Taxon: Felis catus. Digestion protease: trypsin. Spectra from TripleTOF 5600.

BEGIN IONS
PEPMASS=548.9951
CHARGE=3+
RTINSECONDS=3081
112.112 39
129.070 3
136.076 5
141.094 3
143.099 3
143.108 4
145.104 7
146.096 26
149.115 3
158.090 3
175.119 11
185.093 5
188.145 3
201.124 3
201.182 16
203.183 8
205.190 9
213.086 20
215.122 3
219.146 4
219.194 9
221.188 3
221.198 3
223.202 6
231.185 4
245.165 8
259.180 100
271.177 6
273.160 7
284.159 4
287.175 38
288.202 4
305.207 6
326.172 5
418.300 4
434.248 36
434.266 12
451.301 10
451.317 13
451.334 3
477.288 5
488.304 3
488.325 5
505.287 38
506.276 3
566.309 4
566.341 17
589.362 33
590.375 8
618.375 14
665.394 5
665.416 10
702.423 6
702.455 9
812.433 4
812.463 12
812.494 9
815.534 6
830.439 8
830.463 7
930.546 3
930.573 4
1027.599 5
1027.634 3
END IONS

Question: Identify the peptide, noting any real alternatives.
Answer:
- [+304.2054]-EALPDILTSIIR: confident, 99%

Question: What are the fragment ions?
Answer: {"y1": 175.12, "y2": 288.20, "y4": 488.33, "y5": 589.36, "y6": 702.46, "y7": 815.53, "y8": 930.57, "y9": 1027.60, "b1": 434.25, "b2": 505.29, "b3": 618.38, "b5": 830.46, "y1-NH3": 158.09, "y2-NH3": 271.18, "b5-H2O": 812.43, "a2": 477.29, "a3": 590.38, "internal LPD": 326.17}

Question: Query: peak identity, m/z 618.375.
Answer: The m/z 618.375 peak is b3, meaning the first 3 residues (EAL), charge 1+.

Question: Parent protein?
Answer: Lon protease homolog 2, peroxisomal (LONP2, A0ABI7W5S6), residues 211 to 222.